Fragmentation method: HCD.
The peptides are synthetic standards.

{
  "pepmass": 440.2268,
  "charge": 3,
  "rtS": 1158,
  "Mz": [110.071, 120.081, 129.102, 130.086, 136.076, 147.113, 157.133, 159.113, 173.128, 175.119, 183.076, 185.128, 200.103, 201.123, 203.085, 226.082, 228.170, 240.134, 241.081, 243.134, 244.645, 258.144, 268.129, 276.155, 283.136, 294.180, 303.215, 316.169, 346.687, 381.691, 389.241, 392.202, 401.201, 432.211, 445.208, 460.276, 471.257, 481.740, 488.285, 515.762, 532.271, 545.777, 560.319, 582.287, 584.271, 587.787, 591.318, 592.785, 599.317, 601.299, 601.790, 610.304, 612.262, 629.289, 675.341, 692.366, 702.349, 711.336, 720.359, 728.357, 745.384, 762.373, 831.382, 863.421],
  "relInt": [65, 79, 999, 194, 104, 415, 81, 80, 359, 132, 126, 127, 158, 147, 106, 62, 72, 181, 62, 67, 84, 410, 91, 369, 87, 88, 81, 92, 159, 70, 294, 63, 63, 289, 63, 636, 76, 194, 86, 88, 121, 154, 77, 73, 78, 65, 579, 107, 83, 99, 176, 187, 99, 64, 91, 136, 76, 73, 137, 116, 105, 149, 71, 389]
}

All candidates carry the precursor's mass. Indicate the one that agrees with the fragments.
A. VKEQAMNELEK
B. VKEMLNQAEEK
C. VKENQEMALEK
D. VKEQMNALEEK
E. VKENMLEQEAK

The answer is VKENQEMALEK, option C. Tally of matched b and y ions: 7 for A, 5 for B, 12 for C, 6 for D and 5 for E.

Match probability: 0.99
Matched peaks:
m/z 129.102: y1-H2O
m/z 130.086: y1-NH3
m/z 147.113: y1
m/z 157.133: int AL-CO
m/z 185.128: int AL
m/z 203.085: int MA
m/z 228.170: b2
m/z 243.134: int LE
m/z 258.144: y2-H2O
m/z 276.155: y2
m/z 316.169: int MAL
m/z 389.241: y3
m/z 460.276: y4
m/z 471.257: b4
m/z 481.740: y8^2
m/z 582.287: b5-NH3
m/z 591.318: y5
m/z 599.317: b5
m/z 601.299: y10-H2O^2
m/z 601.790: y10-NH3^2
m/z 610.304: y10^2
m/z 702.349: y6-H2O
m/z 711.336: b6-NH3
m/z 720.359: y6
m/z 728.357: b6